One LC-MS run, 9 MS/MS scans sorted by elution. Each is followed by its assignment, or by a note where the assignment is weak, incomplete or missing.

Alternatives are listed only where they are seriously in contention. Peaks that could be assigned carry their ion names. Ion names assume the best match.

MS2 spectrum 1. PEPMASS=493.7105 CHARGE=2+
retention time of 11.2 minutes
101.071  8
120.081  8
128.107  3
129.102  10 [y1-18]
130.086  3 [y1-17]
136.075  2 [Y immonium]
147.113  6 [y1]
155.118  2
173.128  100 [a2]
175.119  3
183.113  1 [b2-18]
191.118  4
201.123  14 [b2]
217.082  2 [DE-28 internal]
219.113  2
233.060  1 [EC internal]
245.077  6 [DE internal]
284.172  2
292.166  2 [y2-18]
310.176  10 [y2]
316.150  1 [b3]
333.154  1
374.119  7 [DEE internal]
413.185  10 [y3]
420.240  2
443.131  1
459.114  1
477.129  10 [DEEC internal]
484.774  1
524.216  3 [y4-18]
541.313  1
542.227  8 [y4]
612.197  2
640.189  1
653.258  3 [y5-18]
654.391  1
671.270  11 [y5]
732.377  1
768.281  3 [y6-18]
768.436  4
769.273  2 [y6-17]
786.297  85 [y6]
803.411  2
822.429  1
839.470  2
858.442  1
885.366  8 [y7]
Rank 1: TVDEECYK
Assignment confidence: confident
Next best: none close

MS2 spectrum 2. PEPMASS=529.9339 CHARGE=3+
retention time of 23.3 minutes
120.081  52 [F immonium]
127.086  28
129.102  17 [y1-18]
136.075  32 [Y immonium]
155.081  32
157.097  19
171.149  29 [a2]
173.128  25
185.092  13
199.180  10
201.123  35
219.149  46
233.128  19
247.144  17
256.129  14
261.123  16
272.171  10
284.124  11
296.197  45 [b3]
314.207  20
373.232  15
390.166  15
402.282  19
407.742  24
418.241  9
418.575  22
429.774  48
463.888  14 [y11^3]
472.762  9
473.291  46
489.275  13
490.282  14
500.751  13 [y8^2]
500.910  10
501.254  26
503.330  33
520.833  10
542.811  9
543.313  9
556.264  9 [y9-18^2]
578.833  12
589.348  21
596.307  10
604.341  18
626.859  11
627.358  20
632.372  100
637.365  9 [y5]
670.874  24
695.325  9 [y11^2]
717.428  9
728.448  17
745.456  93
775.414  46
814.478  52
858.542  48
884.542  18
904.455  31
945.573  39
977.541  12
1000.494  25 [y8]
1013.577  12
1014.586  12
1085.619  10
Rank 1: VVPYEPCYKNTFK
Assignment confidence: probable
Next best: none close
Likely interfering peptide: LSLLETVRK [z=2] - b2 201.123, b3 314.207, y3 402.282, y4 503.330, y5 632.372, y6 745.456, y7 858.542, y8 945.573

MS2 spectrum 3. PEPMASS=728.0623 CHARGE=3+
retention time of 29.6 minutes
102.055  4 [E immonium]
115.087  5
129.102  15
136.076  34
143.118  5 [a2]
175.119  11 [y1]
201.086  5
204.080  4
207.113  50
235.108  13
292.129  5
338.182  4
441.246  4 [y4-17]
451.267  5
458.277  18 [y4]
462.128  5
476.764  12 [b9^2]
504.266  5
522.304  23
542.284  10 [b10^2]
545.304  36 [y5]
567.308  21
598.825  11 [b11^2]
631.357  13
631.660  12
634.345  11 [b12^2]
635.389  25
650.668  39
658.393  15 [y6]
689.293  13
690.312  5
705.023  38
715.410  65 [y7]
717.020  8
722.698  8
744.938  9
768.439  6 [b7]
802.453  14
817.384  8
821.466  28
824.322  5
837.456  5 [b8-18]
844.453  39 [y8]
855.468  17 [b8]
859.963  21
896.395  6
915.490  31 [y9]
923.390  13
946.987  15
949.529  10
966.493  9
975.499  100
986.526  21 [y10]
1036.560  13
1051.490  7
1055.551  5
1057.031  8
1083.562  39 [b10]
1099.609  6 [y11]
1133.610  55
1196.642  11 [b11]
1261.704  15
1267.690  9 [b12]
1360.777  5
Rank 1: GIIVRNDSPMLAAEGISPSVR
Assignment confidence: confident
Next best: none close

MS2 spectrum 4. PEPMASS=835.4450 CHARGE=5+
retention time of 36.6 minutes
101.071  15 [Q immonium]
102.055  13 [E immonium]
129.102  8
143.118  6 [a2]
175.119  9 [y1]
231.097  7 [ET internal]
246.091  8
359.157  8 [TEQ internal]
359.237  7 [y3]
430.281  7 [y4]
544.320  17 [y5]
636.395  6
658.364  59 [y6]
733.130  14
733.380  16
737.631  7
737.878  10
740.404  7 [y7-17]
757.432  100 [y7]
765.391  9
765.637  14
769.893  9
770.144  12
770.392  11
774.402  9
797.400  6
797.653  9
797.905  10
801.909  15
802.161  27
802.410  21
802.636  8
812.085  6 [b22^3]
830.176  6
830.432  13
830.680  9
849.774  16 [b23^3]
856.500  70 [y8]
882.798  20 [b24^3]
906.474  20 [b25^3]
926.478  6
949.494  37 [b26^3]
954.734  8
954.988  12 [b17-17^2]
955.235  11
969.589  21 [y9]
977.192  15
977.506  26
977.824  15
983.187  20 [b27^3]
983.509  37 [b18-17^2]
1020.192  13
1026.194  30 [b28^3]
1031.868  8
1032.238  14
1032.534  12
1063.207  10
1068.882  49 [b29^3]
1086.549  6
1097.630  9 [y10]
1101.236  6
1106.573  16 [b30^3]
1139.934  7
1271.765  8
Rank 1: GLEEESKQLEVVKQAEQGKHDAIVAETEQLVVNNAALR
Assignment confidence: probable
Next best: none close

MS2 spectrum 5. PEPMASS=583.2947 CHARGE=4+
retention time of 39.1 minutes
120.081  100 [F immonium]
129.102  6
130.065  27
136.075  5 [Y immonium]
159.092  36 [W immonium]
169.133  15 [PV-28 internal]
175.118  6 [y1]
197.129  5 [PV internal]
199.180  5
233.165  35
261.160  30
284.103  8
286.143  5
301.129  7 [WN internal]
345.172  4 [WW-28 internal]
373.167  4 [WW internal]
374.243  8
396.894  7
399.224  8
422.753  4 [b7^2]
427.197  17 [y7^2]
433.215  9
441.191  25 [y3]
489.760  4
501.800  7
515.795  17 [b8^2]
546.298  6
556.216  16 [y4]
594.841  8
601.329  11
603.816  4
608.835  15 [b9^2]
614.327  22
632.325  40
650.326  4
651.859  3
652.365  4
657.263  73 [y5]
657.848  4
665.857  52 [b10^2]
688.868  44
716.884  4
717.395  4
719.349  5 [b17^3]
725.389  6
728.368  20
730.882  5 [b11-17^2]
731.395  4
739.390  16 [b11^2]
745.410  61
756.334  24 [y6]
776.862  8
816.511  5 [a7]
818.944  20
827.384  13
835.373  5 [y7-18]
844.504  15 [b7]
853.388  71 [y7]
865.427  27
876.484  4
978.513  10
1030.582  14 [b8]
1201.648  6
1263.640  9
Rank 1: IKRPSYVWWNFPVTDYCR
Assignment confidence: confident
Next best: none close
Likely interfering peptide: IFLIGDIIHNPEVNR [z=3] - b2 261.160, b3 374.243, y5 614.327, y6 728.368, y7 865.427, y8 978.513, y11 1263.640

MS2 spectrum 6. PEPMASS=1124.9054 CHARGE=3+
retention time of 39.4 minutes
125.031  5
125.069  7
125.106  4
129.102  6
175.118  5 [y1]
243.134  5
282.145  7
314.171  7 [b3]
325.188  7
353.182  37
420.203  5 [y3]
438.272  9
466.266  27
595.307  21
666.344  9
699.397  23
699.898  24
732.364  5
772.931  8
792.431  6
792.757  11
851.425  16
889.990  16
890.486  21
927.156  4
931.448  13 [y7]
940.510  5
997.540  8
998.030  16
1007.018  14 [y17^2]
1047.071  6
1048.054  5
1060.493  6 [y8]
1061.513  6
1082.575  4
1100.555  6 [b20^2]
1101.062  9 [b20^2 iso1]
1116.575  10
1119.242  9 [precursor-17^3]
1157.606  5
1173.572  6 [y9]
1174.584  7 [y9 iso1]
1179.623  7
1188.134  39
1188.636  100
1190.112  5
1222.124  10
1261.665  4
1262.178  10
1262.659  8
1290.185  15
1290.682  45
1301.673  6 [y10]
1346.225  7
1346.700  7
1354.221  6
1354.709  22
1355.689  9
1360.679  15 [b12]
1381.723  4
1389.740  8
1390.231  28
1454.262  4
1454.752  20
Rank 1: ALEYLEIARDADPESQAAKKLEPWIDNMR
Assignment confidence: probable
Next best: none close

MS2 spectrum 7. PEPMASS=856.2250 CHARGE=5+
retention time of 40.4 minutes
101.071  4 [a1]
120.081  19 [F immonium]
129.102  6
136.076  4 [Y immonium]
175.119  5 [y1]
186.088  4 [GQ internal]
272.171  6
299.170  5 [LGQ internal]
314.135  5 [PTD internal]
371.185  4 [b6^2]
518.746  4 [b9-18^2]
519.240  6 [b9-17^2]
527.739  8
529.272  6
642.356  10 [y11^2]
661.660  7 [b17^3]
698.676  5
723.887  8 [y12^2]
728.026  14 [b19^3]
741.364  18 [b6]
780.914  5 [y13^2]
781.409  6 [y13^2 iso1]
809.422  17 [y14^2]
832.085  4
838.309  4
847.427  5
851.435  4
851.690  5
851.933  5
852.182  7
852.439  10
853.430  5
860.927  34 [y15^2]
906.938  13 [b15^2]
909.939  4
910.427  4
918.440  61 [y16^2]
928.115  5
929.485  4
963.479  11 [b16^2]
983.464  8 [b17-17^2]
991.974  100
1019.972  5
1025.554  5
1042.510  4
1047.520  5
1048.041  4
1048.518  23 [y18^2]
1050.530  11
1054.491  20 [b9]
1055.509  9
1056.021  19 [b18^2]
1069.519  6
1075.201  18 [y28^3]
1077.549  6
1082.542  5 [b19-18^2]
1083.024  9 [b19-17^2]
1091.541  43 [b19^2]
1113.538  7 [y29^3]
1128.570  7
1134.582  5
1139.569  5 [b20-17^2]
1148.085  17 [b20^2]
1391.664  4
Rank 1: QRVENNPTDPQTRFELGQALFDCGNYTEAIPELQRAR
Assignment confidence: probable
Next best: none close

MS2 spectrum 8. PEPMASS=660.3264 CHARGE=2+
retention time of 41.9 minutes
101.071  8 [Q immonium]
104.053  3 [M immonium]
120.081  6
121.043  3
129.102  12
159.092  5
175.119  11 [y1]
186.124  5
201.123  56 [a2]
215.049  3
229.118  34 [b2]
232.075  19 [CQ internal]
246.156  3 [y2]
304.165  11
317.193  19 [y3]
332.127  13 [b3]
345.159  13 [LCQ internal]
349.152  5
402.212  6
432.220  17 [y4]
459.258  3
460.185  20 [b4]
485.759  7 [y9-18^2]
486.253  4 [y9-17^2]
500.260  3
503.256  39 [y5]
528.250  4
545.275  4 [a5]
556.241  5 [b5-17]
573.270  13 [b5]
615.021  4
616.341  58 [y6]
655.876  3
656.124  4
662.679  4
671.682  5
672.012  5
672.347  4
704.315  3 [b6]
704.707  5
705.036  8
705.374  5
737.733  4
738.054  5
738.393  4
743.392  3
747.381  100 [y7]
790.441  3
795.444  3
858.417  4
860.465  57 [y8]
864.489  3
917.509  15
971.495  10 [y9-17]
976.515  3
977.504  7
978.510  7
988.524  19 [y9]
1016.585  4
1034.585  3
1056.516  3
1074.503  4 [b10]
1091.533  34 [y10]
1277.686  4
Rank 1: DLCQLMLADAAR
Assignment confidence: likely
Next best: DLCQIMLADAAR [unlikely]
The I/L forms fit the peaks equally well.

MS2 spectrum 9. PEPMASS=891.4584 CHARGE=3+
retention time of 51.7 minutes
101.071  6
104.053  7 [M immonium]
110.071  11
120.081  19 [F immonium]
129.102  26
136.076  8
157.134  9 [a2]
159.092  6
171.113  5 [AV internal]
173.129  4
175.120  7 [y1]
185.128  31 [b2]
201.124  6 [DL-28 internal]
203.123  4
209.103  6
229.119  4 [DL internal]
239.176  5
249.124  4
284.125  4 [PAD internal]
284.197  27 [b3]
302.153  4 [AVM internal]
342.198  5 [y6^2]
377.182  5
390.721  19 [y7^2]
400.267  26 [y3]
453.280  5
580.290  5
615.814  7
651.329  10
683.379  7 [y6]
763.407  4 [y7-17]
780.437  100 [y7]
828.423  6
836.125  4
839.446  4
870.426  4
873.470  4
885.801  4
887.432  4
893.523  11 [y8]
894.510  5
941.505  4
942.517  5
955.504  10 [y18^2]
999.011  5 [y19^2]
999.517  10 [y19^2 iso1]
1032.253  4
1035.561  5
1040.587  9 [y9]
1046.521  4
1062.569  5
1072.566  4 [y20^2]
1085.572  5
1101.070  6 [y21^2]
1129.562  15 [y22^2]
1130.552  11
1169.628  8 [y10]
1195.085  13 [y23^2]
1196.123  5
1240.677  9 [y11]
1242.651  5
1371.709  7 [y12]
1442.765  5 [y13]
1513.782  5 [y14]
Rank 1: LAVMGGFSPADLAAMAEFIPPADPKR
Assignment confidence: confident
Next best: none close

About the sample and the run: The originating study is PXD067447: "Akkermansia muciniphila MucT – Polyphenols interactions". Organism(s): Akkermansia muciniphila ATCC BAA-835. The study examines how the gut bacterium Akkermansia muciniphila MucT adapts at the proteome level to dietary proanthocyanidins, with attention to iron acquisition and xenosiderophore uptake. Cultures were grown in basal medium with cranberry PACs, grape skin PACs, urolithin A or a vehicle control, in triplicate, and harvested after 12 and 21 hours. Experimental condition: strain: MucT (ATCC BAA-835); material: cells; medium: basal medium; treatment: vehicle control; time: 12 h. Enzyme: trypsin. Mass spectrometer: Orbitrap Exploris 480. Fragmentation method: HCD.